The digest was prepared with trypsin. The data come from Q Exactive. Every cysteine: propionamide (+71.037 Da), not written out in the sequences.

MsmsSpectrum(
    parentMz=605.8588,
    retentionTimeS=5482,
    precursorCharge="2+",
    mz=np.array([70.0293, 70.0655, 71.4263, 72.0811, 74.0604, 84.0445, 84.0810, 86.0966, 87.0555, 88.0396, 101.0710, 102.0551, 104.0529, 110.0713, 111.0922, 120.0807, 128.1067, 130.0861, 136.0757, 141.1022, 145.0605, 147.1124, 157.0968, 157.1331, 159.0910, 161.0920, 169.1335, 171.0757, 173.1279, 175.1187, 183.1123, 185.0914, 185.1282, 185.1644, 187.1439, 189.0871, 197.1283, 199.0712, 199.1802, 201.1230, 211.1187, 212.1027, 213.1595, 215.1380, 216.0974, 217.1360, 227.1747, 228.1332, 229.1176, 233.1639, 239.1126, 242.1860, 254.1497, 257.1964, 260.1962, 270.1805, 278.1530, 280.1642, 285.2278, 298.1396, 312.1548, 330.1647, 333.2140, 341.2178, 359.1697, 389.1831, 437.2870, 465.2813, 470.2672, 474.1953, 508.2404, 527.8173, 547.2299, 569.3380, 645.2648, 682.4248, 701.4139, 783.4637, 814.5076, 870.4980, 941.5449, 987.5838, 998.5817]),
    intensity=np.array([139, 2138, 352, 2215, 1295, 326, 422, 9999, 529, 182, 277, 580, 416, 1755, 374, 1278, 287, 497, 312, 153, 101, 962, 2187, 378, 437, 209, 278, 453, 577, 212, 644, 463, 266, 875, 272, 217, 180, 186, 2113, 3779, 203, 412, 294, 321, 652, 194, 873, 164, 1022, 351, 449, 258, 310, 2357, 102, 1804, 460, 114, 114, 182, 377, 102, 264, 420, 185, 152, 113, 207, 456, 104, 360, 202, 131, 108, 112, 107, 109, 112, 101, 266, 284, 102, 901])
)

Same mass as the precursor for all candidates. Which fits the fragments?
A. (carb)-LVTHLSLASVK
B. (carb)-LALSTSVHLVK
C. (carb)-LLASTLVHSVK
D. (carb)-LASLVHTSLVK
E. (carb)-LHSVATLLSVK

C, sequence (carb)-LLASTLVHSVK. Matched fragment ions of the b and y series: 4 for A, 8 for B, 12 for C, 5 for D and 4 for E.

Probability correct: 90%
Marked peaks: 147.1124 -> y_1 | 333.2140 -> y_3 | 470.2672 -> y_4 | 569.3380 -> y_5 | 682.4248 -> y_6 | 783.4637 -> y_7 | 870.4980 -> y_8 | 941.5449 -> y_9 | 527.8173 -> y_10^2 | 157.0968 -> b_1 | 270.1805 -> b_2 | 341.2178 -> b_3 | 130.0861 -> y_1-17 | 242.1860 -> a_2 | 157.1331 -> internal LA-28 | 161.0920 -> internal ST-28 | 171.0757 -> internal ST-18 | 185.1282 -> internal LA | 185.1644 -> internal LV-28 | 187.1439 -> internal TL-28 | 189.0871 -> internal ST | 197.1283 -> internal TL-18 | 213.1595 -> internal LV | 215.1380 -> internal TL | 72.0811 -> immonium V | 74.0604 -> immonium T | 84.0810 -> immonium K-17 | 86.0966 -> immonium L/I | 110.0713 -> immonium H